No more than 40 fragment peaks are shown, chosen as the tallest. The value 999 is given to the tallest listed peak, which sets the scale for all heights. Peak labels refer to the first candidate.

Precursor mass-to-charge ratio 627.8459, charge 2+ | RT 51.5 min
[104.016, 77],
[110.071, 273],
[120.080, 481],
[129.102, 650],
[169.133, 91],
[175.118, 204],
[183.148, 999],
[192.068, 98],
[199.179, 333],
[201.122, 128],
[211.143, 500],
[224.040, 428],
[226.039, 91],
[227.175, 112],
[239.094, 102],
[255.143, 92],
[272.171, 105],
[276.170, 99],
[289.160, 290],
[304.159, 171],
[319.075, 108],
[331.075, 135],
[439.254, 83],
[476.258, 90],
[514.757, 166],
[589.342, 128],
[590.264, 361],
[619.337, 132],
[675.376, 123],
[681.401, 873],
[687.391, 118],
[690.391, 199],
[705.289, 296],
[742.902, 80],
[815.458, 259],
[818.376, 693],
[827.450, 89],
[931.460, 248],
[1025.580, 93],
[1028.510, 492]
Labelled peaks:
175.118  y1
199.179  a2
227.175  b2
289.160  y2
439.254  internal-PIID
514.757  y8^2
590.264  y4
619.337  precursor-NH3^2
705.289  y5
818.376  y6
931.460  y7
1028.510  y8
Shortlist:
1. ILPIIDWDNR | fairly confident
2. LLPIIDWDNR | doubtful
Modified residues: none; Chemical formula: C58H91N15O16; Mass error: +0.3 ppm; Intensity explained: 34%; Bonds covered: 7 of 9; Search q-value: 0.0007; Neutral mass: 1253.677 Da; Residues whose order the peaks leave open: W7-D8

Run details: Enzyme: trypsin. Analysis was carried out on Q Exactive HF.